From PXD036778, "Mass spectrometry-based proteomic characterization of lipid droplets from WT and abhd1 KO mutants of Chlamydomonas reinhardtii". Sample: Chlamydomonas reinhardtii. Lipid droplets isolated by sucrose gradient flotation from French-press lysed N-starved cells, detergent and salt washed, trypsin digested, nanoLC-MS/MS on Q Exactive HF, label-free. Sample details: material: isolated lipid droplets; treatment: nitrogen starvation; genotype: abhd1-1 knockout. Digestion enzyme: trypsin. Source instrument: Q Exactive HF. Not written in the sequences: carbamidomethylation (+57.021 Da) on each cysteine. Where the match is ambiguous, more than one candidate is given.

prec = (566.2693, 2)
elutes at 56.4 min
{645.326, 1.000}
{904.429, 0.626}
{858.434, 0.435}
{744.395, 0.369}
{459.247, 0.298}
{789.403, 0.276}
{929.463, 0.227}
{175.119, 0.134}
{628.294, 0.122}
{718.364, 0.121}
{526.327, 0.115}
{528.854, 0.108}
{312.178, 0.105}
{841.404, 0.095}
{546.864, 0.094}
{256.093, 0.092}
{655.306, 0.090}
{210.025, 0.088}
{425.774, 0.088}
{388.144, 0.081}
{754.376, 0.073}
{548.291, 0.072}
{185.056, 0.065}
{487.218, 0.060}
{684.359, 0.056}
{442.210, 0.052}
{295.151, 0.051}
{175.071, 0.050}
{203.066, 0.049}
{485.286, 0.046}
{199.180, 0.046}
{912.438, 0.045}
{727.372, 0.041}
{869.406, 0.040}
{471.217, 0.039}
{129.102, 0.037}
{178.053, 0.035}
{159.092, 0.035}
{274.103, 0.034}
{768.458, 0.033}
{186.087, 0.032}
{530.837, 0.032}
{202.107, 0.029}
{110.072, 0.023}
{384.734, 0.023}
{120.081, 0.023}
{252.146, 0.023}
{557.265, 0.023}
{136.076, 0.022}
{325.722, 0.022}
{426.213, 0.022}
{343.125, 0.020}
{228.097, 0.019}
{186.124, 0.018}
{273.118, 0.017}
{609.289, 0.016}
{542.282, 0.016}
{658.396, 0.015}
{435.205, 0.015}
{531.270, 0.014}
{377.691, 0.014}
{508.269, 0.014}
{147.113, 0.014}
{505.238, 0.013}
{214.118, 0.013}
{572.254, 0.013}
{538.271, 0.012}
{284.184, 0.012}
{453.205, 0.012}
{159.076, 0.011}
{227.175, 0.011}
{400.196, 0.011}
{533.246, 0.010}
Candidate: DSANVWFHR
Certainty: confident
Alternative assignments: none found
Modifications: none; Chemical formula: C51H70N16O14; Intensity explained: 54%; Order not shown by the fragments: D1-S2
Fragment assignments: 645.326: y4 | 858.434: y6 | 744.395: y5 | 459.247: y3 | 175.119: y1 | 628.294: y4-NH3 | 312.178: y2 | 841.404: y6-NH3 | 256.093: b3-H2O | 388.144: b4 | 185.056: b2-H2O | 487.218: b5 | 295.151: y2-NH3 | 175.071: a2 | 203.066: b2 | 727.372: y5-NH3 | 471.217: internal WFH | 159.092: imm W | 274.103: b3 | 186.087: internal AN | 110.072: imm H | 120.081: imm F | 557.265: parent-H2O 2+ | 186.124: internal NV-CO | 273.118: internal SAN | 214.118: internal NV | 159.076: internal SA | 400.196: internal NVW